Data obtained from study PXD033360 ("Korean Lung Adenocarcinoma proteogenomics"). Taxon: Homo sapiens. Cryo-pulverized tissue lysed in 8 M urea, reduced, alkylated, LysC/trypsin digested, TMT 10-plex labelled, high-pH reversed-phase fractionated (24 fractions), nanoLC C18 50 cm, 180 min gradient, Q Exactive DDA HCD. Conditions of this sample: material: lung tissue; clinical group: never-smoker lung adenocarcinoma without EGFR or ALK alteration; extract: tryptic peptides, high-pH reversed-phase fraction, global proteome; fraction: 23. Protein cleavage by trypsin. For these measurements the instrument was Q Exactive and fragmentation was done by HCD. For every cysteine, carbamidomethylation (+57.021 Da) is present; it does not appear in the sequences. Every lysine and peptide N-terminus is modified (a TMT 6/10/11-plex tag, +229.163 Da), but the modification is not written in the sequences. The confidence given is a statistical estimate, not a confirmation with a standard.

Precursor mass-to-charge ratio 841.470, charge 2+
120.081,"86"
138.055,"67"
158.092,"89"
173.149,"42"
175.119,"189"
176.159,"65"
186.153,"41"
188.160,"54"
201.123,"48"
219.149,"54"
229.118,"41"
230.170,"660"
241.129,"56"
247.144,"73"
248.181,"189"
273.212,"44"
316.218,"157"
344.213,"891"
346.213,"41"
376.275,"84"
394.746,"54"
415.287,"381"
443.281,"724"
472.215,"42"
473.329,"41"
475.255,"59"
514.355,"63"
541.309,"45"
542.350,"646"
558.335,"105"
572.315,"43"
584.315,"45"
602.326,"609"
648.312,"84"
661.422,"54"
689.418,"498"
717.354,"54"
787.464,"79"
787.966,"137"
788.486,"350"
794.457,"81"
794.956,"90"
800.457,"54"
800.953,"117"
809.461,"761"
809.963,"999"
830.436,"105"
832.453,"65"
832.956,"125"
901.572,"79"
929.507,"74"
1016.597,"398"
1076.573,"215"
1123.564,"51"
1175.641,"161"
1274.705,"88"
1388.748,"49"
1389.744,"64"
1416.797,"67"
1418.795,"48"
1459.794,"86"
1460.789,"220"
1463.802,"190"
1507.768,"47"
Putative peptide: NVVFVIDISGSM(ox)R
Match probability: 90%
PTMs: oxidation on M12 | Molecular formula: C71[13C]4H125N18[15N]O22S | Calculated monoisotopic mass: 1680.9072 Da | Protein: Inter-alpha-trypsin inhibitor heavy chain H1 (ITIH1, P19827)
Fragment annotation: imm. F = 120.081, y1-NH3 = 158.092, y1 = 175.119, int IS = 201.123, int VF-CO = 219.149, int ID = 229.118, whole tag = 230.170, int VF = 247.144, a1 = 316.218, b1 = 344.213, int VVF = 346.213, a2 = 415.287, b2 = 443.281, int FVID = 475.255, a3 = 514.355, b3 = 542.350, y6-CH4SO = 602.326, y6-H2O = 648.312, a4 = 661.422, b4 = 689.418, y7-CH4SO = 717.354, b5 = 788.486, parent-CH4SO²⁺ = 809.461, parent-CH4SO²⁺+i = 809.963, y8-CH4SO = 830.436, parent-H2O²⁺ = 832.453, parent-H2O²⁺+i = 832.956, b6 = 901.572, y9-CH4SO = 929.507, b7 = 1016.597, y10-CH4SO = 1076.573, y11-CH4SO = 1175.641, y12-CH4SO = 1274.705